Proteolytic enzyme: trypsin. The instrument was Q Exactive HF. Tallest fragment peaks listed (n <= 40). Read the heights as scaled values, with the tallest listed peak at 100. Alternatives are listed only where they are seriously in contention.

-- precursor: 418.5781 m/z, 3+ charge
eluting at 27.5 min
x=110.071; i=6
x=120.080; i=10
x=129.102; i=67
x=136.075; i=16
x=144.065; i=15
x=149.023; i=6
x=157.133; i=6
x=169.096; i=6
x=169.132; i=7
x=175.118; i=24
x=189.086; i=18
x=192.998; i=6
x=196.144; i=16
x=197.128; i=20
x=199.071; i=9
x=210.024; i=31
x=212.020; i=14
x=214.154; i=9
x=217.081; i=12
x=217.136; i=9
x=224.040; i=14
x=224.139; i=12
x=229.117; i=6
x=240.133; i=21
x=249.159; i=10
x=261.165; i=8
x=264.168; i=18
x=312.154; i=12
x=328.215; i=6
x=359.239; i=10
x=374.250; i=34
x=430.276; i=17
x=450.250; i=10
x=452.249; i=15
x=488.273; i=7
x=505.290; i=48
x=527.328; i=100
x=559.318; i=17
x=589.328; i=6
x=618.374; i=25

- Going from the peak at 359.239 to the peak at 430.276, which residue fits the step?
  Subtraction gives 71.037, which matches the residue mass of alanine (A) (71.037).

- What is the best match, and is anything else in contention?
  #1 QLLDEKPAAIR (99%)

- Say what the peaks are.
  175.118 [y1 +R] | 359.239 [y3 +AI] | 430.276 [y4 +A] | 527.328 [y5 +P] | 264.168 [y5++] | 328.215 [y6++ +K] | 450.250 [y8++ +DE] | 224.139 [b2-H2O] | 452.249 [b4-H2O] | 214.154 [a2] | 240.133 [int(PAA)]